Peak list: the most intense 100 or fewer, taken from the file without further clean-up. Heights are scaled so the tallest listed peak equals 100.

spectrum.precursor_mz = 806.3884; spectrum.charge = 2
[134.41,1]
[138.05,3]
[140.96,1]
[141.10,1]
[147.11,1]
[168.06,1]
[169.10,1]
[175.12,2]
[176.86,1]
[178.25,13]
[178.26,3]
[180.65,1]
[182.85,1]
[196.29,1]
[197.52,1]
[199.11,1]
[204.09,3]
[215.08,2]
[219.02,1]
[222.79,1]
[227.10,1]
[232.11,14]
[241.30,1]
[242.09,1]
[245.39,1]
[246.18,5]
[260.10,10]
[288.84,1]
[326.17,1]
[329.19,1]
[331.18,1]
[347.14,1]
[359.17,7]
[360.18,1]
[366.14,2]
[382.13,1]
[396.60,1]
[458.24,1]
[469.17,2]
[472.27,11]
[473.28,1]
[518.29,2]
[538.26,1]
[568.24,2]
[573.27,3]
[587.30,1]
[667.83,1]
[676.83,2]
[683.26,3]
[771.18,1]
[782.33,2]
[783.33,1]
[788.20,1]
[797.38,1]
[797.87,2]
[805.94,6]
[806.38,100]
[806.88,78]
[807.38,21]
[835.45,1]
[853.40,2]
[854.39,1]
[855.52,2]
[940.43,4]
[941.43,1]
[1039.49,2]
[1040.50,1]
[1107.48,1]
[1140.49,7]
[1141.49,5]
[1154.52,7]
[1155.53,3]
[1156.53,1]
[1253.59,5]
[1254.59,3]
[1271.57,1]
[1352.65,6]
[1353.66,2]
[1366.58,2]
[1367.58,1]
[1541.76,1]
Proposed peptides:
1) C[Carbamidomethyl]VVVDVSHEDPEVK (99%)
Chemical formula: C68H110N18O25S | Mass error: +0.8 ppm | Cleavages seen: 10 of 13 | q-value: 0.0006 | Order not fixed by the main ion series: C1-V2, H8-E9, P11-E12
Ions assigned:
147.11	y1+
246.18	y2+
472.27	y4+
587.30	y5+
853.40	y7+
940.43	y8+
1039.49	y9+
1154.52	y10+
1253.59	y11+
1352.65	y12+
676.83	y12++
260.10	b2+
359.17	b3+
458.24	b4+
573.27	b5+
1140.49	b10+
1366.58	b12+
667.83	y12-H2O++
242.09	b2-H2O+
232.11	a2+
331.18	a3+
797.38	precursor-H2O++
797.87	precursor-NH3++
806.38	precursor++
199.11	int. PE-CO
227.10	int. PE
326.17	int. PEV
382.13	int. HED
469.17	int. SHED
360.18	b3+ 13C
473.28	y4+ 13C
806.88	precursor++ 13C
807.38	precursor++ 13C2
941.43	y8+ 13C
1141.49	b10+ 13C
1155.53	y10+ 13C
1156.53	y10+ 13C2
1254.59	y11+ 13C
1353.66	y12+ 13C
1367.58	b12+ 13C

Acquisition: Organism: Homo sapiens. Sample details: run type: pooled QC. Proteolysis: trypsin. The measurements used Orbitrap Fusion Lumos as the mass spectrometer and HCD for fragmentation.